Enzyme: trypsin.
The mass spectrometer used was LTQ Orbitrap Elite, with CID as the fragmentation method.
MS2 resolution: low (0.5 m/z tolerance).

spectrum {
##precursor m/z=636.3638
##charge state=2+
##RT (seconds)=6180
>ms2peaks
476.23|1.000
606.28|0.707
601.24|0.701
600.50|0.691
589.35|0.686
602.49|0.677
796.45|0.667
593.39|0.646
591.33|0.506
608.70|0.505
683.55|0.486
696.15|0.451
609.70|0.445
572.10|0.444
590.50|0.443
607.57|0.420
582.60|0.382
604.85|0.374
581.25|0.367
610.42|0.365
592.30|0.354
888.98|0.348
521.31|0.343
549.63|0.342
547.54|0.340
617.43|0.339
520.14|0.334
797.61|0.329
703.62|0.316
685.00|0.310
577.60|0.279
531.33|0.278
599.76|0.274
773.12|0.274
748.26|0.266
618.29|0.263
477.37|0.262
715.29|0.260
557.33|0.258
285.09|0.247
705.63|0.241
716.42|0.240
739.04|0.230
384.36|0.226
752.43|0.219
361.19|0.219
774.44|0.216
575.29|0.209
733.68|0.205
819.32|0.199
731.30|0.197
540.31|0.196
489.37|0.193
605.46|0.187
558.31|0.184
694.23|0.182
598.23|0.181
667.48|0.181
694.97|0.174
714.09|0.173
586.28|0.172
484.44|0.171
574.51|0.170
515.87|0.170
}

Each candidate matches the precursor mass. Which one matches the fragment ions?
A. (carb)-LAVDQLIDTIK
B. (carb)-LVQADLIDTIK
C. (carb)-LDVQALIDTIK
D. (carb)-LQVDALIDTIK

(carb)-LQVDALIDTIK (D).

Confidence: 90%
Annotated peaks: 285.09 [b2]; 361.19 [y3]; 384.36 [b3]; 476.23 [y4]; 477.37 [y4 isotope]; 589.35 [y5]; 796.45 [b7]; 797.61 [b7 isotope]